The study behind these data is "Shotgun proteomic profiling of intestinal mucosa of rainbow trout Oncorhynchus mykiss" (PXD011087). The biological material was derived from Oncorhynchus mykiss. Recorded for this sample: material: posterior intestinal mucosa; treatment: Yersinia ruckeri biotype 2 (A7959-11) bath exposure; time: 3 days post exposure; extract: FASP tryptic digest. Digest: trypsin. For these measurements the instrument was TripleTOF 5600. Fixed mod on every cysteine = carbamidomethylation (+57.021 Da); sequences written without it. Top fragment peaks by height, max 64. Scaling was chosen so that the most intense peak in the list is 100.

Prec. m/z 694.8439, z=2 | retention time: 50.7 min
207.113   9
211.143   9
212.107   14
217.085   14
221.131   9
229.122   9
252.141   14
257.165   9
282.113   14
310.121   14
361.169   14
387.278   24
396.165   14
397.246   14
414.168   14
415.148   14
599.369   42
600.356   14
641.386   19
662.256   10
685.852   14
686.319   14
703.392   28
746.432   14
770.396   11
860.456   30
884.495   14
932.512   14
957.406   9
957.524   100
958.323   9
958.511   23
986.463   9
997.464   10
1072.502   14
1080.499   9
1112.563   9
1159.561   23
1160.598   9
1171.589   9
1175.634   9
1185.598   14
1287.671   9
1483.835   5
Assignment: QTSDPNFPDIVR
Estimated probability: 0.90
PTMs: none | Formula: C60H93N17O21 | Intensity explained: 38% | Bond coverage: 5 of 11 | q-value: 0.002 | Observed mass: 1387.673 Da | Order taken from the database: Q1-T2, S3-D4, F7-D9, I10-R12
Labelled peaks: 957.524 y8, 860.456 y7, 387.278 y3, 1159.561 y10, 746.432 y6, 685.852 p-H2O(2+), 686.319 p-NH3(2+), 212.107 b2-H2O, 414.168 b4-H2O, 415.148 b4-NH3, 257.165 y2-NH3